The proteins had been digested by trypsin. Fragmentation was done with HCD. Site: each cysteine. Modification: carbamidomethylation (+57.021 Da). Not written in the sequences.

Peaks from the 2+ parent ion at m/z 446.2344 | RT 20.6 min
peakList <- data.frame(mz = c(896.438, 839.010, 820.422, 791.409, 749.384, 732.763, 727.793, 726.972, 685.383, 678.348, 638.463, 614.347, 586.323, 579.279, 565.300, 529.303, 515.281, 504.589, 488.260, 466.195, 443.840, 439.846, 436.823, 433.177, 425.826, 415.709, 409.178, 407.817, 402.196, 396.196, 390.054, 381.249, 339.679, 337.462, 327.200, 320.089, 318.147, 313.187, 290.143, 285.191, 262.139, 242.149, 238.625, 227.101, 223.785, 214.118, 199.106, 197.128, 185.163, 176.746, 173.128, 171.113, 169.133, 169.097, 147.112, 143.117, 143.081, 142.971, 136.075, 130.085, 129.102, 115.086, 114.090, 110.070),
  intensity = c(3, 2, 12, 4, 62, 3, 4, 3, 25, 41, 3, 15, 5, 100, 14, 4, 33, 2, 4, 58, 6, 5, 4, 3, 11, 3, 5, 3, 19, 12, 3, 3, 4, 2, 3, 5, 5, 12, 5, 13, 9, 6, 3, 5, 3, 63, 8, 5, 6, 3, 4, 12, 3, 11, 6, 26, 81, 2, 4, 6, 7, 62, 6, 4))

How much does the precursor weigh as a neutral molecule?
Neutral mass: 890.454 Da; formula: (m/z − 1.00728) × 2.

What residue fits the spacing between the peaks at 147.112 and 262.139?
Gap of 115.027 observed, consistent with residue mass 115.027 for aspartate (D).

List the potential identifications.
AAAVLGM[+15.9949]DK (prob. 0.99)

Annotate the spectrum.
y5+ (579.279), b2+ (143.081), b3+ (214.118), a2+ (115.086), y7+ (749.384), y4+ (466.195), y6+ (678.348), y5-CH4SO+ (515.281), internal AV-CO (143.117), y7-CH4SO+ (685.383), y4-CH4SO+ (402.196), y6-CH4SO+ (614.347), a4+ (285.191), internal AV (171.113), b4+ (313.187), y8+ (820.422), y2+ (262.139), y1-H2O+ (129.102), y1-NH3+ (130.085), y1+ (147.112), internal AAV (242.149), internal GM[+15.9949]D (320.089), y3+ (409.178), y5++ (290.143), internal LGM[+15.9949] (318.147), y6++ (339.679), internal LGM[+15.9949]D (433.177)

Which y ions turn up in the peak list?
y1, y2, y3, y4, y5, y6, y7 and y8.

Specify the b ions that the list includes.
b2, b3 and b4.